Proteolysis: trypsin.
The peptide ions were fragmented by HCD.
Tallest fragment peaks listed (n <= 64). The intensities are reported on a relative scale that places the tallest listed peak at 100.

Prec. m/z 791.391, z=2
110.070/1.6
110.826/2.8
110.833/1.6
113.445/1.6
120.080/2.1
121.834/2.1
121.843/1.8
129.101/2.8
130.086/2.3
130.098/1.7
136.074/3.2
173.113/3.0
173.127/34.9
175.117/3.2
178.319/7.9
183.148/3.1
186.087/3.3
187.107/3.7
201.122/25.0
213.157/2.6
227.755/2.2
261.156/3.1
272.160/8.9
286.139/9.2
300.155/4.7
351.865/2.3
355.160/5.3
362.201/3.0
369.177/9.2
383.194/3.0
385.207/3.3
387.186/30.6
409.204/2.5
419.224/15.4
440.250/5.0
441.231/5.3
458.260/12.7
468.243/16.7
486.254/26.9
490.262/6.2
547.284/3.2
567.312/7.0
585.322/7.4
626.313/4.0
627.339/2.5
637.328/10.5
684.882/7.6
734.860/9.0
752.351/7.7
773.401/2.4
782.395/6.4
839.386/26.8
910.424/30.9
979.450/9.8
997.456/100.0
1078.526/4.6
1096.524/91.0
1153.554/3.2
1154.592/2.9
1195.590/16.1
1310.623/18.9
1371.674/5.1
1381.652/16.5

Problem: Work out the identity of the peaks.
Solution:
120.080 immonium F
129.101 y1-H2O
130.086 y1-NH3
173.127 a2
187.107 int VS
201.122 b2
261.156 y2
272.160 b3
286.139 int ADV
300.155 int LAD
362.201 y3
369.177 b4-H2O
385.207 int ADVV
387.186 b4
419.224 y4
458.260 a5
468.243 b5-H2O
486.254 b5
490.262 y5
567.312 b6-H2O
585.322 b6
637.328 y6
752.351 y7
839.386 y8
910.424 y9
979.450 y10-H2O
997.456 y10
1096.524 y11
1195.590 y12
1310.623 y13
1381.652 y14

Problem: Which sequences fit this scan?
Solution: SLADVVSASDFAGTNK
Confidence: confident

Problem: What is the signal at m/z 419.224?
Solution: The ion y4 gives the peak at m/z 419.224; it corresponds to the last 4 residues (GTNK), charge 1+.

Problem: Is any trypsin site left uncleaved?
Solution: No, none.